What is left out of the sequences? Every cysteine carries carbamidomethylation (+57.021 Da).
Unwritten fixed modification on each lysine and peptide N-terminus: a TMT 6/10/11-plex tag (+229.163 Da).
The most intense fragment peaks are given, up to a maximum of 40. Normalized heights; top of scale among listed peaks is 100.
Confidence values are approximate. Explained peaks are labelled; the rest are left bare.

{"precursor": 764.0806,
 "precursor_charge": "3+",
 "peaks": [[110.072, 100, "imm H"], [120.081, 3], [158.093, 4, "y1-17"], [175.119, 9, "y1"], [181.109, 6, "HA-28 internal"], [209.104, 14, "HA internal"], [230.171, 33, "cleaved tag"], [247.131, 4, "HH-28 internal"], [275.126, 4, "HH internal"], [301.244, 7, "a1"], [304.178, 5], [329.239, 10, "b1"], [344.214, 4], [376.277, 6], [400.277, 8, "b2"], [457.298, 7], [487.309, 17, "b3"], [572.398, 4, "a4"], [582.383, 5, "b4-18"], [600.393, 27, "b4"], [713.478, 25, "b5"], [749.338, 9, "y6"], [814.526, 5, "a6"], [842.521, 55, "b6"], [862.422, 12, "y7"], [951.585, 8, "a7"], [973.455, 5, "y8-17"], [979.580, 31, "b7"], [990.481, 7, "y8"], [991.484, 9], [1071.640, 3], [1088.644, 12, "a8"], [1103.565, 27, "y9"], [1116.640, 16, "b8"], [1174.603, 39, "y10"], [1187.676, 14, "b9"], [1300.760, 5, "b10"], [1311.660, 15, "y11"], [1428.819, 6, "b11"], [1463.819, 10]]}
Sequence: VASLLEHHALQLCQQTGR (99%)
Modifications: only the fixed ones
Chemical formula: C95[13C]4H165N30[15N]O29S
Matched intensity: 92%
Protein: Coiled-coil domain-containing protein 22 (CCDC22, O60826)
Residues: 203-220

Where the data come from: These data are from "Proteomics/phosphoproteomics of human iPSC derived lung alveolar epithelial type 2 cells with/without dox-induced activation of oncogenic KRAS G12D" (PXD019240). Origin (species): Homo sapiens. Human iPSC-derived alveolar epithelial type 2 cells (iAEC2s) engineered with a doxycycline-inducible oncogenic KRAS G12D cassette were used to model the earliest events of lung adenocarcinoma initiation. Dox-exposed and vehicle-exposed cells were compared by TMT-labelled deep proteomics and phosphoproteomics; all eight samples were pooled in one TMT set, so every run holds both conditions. Sample details: strain: iPSC line with NKX2-1 GFP and SFTPC tdTomato reporters; material: iPSC-derived alveolar epithelial type 2 cells; genotype: doxycycline-inducible KRAS G12D in AAVS1; extract: whole proteome; tmt mix: doxycycline vs vehicle. The proteins underwent trypsin digestion. Run on Q Exactive HF-X. Where isotope peaks gave a fragment's charge, it was converted to its singly charged m/z.